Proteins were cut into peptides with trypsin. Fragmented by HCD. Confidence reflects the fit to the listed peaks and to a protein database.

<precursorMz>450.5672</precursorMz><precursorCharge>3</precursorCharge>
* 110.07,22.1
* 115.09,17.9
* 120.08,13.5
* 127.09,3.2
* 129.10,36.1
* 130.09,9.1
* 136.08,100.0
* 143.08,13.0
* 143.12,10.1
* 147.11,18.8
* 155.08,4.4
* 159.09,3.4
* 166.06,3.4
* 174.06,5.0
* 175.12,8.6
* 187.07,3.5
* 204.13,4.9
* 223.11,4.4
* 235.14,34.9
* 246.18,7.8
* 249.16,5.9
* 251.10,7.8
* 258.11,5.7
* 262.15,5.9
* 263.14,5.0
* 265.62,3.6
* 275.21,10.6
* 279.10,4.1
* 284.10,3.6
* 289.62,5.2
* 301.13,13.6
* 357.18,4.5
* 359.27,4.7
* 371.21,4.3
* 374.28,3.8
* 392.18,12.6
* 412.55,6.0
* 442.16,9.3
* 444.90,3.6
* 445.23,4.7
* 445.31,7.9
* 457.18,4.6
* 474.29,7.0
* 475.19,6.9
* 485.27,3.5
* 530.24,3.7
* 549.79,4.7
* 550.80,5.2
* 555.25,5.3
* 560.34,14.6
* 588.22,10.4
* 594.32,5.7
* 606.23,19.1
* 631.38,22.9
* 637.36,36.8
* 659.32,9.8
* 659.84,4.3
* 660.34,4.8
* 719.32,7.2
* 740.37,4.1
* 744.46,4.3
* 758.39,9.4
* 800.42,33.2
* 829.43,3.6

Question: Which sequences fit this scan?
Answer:
  YHSSMIADAVKK (near certain, 99%)

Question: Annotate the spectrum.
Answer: 136.08 is immonium Y, 129.10 is y(1)-H2O, 631.38 is y(6), 110.07 is immonium H, 606.23 is b(5), 147.11 is y(1), 560.34 is y(5), 301.13 is b(2), 275.21 is y(2), 588.22 is b(5)-H2O, 130.09 is y(1)-NH3, 445.31 is y(4), 719.32 is b(6), 475.19 is b(4), 258.11 is ADA internal, 445.23 is p-NH3+++ iso1, 457.18 is b(4)-H2O, 744.46 is y(7), 374.28 is y(3), 444.90 is p-NH3+++, 187.07 is AD internal

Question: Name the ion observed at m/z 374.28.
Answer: That peak, m/z 374.28, is y(3): the last 3 residues (VKK), charge 1+.

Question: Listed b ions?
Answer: b2, b4, b5 and b6.